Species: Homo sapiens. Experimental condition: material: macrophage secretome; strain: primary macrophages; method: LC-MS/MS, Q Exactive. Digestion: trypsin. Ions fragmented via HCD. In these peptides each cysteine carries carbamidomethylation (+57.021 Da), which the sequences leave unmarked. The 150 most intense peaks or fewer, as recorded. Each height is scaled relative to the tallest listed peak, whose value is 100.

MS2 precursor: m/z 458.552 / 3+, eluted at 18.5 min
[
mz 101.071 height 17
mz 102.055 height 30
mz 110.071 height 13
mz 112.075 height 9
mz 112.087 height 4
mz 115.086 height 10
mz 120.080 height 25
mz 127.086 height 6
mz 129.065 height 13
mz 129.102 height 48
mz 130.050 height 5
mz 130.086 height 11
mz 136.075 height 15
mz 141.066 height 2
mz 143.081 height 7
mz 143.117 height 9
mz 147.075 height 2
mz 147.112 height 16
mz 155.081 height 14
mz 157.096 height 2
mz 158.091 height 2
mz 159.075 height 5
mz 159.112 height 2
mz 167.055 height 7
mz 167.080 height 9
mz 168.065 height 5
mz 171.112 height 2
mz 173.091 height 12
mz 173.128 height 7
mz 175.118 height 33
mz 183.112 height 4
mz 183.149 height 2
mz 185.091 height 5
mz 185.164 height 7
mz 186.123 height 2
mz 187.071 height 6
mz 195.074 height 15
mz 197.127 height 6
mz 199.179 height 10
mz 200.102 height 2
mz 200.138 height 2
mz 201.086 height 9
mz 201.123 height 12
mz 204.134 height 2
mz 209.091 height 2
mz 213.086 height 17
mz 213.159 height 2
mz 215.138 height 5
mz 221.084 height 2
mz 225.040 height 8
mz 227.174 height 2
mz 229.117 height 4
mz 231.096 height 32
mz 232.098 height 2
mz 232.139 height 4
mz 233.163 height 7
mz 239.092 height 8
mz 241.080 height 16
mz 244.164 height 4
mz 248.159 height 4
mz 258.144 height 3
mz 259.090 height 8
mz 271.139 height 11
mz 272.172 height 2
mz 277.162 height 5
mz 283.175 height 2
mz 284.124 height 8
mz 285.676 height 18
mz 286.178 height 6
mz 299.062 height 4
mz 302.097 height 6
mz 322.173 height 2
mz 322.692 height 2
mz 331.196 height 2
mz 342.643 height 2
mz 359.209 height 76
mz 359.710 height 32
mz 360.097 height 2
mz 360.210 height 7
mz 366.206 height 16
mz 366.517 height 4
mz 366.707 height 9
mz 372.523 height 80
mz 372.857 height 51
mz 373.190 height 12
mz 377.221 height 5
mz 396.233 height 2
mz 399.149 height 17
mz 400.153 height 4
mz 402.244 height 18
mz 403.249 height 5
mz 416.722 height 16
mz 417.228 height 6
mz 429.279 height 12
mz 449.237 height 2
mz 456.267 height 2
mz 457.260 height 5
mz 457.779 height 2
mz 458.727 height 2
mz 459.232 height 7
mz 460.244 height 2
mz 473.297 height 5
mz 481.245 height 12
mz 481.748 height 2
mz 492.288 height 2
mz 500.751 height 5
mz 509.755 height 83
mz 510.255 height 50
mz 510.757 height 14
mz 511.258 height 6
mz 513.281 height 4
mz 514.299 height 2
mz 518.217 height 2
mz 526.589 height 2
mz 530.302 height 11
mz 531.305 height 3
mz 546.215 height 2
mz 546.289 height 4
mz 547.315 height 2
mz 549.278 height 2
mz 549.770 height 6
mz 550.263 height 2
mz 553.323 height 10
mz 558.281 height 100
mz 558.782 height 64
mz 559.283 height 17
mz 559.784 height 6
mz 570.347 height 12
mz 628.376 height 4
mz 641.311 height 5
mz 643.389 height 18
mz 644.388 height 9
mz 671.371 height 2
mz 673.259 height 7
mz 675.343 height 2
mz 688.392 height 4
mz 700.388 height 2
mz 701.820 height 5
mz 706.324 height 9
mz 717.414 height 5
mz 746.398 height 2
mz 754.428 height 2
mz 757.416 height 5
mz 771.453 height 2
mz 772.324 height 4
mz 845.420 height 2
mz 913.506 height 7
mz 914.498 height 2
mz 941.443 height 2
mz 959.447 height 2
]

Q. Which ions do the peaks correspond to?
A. 175.118 = y1 +R | 473.297 = y4 +AAR | 570.347 = y5 +P | 285.676 = y5++ | 717.414 = y6 +F | 359.209 = y6++ | 416.722 = y7++ +D | 481.245 = y8++ +E | 509.755 = y9++ +G | 558.281 = y10++ +P | 372.523 = y10+++ | 259.090 = b2 +EE | 158.091 = y1-NH3 | 456.267 = y4-NH3 | 553.323 = y5-NH3 | 277.162 = y5-NH3++ | 700.388 = y6-NH3 | 500.751 = y9-H2O++ | 549.278 = y10-H2O++ | 549.770 = y10-NH3++ | 241.080 = b2-H2O | 102.055 = a1 | 231.096 = a2 | 115.086 = AA-CO internal | 127.086 = PG-CO internal | 143.081 = AA internal | 155.081 = PG internal | 159.075 = GE-CO internal | 187.071 = GE internal | 284.124 = EPG internal | 302.097 = GED internal | 396.233 = PAAR internal | 399.149 = PGED internal | 546.215 = PGEDF internal | 112.087 = immonium R-NH3 | 120.080 = immonium F | 232.098 = a2 isotope | 286.178 = y5++ isotope | 359.710 = y6++ isotope | 360.210 = y6++ 2nd isotope | 372.857 = y10+++ isotope | 373.190 = y10+++ 2nd isotope | 400.153 = PGED internal isotope | 481.748 = y8++ isotope | 510.255 = y9++ isotope | 510.757 = y9++ 2nd isotope | 511.258 = y9++ 3rd isotope | 558.782 = y10++ isotope | 559.283 = y10++ 2nd isotope | 559.784 = y10++ 3rd isotope

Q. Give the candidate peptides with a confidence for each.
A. EEPGEDFPAARR [almost certain, 99%]